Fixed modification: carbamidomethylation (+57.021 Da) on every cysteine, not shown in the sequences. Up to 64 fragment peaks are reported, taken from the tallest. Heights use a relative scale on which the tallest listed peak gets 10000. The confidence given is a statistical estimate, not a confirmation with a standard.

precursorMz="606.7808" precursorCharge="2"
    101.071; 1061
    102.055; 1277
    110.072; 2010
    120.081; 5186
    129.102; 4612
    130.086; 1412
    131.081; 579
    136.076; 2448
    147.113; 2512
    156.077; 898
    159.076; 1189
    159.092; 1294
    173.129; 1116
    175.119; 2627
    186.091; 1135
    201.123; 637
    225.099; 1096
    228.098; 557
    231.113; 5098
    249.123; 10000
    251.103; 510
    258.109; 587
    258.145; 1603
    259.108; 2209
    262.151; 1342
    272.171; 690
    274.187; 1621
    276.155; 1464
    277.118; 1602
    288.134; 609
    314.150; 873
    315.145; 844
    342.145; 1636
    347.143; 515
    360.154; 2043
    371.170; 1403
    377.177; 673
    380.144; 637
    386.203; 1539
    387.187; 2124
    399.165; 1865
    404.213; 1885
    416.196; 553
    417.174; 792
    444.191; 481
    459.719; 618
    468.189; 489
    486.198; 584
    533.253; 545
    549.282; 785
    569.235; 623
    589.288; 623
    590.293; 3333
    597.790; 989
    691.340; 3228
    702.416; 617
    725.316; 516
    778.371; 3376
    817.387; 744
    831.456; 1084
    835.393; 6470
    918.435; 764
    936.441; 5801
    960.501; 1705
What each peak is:
101.071,immonium Q
102.055,a(1)
120.081,immonium F
129.102,y(1)-H2O
130.086,y(1)-NH3
131.081,int(TG-CO)
147.113,y(1)
159.076,int(TG)
159.092,immonium W
249.123,a(2)
258.109,int(QE)
258.145,y(2)-H2O
259.108,b(2)-H2O
276.155,y(2)
277.118,b(2)
288.134,int(TW)
315.145,int(WQ)
360.154,b(3)-H2O
386.203,y(3)-H2O
387.187,y(3)-NH3
404.213,y(3)
416.196,int(TWQ)
417.174,b(4)-H2O
444.191,int(WQE)
459.719,y(8)-H2O²⁺
533.253,y(9)-H2O²⁺
590.293,y(4)
691.340,y(5)
778.371,y(6)
817.387,y(7)-H2O
835.393,y(7)
918.435,y(8)-H2O
936.441,y(8)
Best match: EFTGSTWQEK
Conf.: 99%
Other contenders: none
Mods: none
Calculated mass: 1211.5459 Da
Cleavages seen: 8 of 9
Protein: Xaa-Pro aminopeptidase 2 (Xpnpep2, B1AVD1)
Order taken from the database: E1-F2

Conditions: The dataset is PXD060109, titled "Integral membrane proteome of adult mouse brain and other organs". Species of origin: Mus musculus. Sample conditions: genotype: wild type; material: lung; extract: integral membrane fraction (carbonate-extracted); time: adult. Digested with trypsin.